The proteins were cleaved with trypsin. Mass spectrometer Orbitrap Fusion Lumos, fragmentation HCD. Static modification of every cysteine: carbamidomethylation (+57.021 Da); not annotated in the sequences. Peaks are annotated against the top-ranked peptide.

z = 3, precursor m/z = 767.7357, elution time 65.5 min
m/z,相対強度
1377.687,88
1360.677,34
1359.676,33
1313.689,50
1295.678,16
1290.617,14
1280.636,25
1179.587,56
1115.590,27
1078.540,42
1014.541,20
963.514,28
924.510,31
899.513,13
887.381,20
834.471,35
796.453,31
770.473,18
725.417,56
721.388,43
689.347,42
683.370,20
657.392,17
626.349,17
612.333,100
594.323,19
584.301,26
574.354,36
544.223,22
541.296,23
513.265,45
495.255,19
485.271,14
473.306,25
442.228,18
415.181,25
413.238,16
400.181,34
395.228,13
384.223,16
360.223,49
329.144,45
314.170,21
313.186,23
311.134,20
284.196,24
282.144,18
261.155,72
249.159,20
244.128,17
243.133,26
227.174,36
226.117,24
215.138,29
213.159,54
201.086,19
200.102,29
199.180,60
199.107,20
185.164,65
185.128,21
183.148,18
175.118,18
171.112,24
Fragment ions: 261.155 [y2] | 360.223 [y3] | 473.306 [y4] | 574.354 [y5] | 721.388 [y6] | 834.471 [y7] | 963.514 [y8] | 1078.540 [y9] | 1179.587 [y10] | 1280.636 [y11] | 1377.687 [y12] | 689.347 [y12(2+)] | 213.159 [b2] | 284.196 [b3] | 413.238 [b4] | 541.296 [b5] | 612.333 [b6] | 725.417 [b7] | 796.453 [b8] | 924.510 [b9] | 244.128 [y2-NH3] | 657.392 [y6-CH4SO] | 770.473 [y7-CH4SO] | 899.513 [y8-CH4SO] | 1014.541 [y9-CH4SO] | 1115.590 [y10-CH4SO] | 1313.689 [y12-CH4SO] | 1359.676 [y12-H2O] | 395.228 [b4-H2O] | 594.323 [b6-H2O] | 185.164 [a2] | 171.112 [PT-CO internal] | 185.128 [LA internal] | 199.107 [PT internal] | 200.102 [QA internal] | 201.086 [AE internal] | 215.138 [TL internal] | 226.117 [QP internal] | 243.133 [EL internal] | 311.134 [AEQ-H2O internal] | 313.186 [QAL internal] | 314.170 [LAE internal] | 329.144 [AEQ internal] | 384.223 [QALA internal] | 400.181 [AEQA internal] | 415.181 [PTTD internal] | 442.228 [LAEQ internal] | 544.223 [PTTDE internal] | 1360.677 [y12-H2O 13C]
Best match: VLAEQALAQPTTDELM(+15.99)TLVNK - very high
Modifications: oxidation on M16 | Molecular formula: C99H169N25O35S | Calculated monoisotopic mass: 2300.1934 Da | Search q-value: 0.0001 | Residues whose order the peaks leave open: V1-L2, N20-K21